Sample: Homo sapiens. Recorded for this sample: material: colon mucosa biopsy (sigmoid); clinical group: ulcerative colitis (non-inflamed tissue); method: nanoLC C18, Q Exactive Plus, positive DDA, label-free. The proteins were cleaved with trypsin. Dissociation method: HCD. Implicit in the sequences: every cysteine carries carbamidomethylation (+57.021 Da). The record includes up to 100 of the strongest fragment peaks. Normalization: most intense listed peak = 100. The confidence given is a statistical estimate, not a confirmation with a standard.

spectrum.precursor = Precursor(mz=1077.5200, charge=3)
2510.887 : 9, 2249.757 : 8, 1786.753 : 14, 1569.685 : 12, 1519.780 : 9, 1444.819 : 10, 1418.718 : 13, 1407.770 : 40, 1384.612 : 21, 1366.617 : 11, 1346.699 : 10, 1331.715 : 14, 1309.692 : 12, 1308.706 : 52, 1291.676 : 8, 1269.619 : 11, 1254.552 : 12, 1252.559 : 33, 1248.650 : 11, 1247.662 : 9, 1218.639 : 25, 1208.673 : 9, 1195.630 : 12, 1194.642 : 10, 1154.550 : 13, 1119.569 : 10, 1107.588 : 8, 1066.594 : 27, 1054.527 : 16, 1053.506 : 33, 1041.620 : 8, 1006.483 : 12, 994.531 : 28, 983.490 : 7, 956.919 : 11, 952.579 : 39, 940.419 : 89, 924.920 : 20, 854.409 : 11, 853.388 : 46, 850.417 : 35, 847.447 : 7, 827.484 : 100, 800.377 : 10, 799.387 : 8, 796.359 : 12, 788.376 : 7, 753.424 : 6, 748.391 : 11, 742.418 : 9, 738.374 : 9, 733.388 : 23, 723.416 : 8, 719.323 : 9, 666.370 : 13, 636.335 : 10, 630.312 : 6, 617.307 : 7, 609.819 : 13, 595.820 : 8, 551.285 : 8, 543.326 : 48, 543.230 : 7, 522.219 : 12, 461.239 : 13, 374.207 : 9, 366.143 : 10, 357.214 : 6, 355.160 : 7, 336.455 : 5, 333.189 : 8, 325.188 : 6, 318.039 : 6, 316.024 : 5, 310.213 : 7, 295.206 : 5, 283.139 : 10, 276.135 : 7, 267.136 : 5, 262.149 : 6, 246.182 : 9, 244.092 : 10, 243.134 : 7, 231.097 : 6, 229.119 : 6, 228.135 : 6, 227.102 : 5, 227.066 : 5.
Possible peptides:
- KKYPTDGSEIVLLTDGEDN(+0.98)TISGCFNEVK (98%)
Elemental formula: C139H220N34O52S | Error: +1.4 ppm | Backbone bonds with an ion: 14 of 28 | From protein: Calcium-activated chloride channel regulator 1 (CLCA1, A8K7I4) | Species: Homo sapiens
Peak labels: 246.18 (y2), 357.21 (y3-18), 551.29 (b10-18^2), 609.82 (b11^2), 636.34 (y5), 666.37 (b12^2), 733.39 (b6), 796.36 (y6), 853.39 (y7), 940.42 (y8), 1006.48 (b9), 1053.51 (y9), 1119.57 (b10), 1154.55 (y10), 1218.64 (b11), 1252.56 (y11-17), 1331.72 (b12), 1384.61 (y12), 1444.82 (b13), 1786.75 (y16)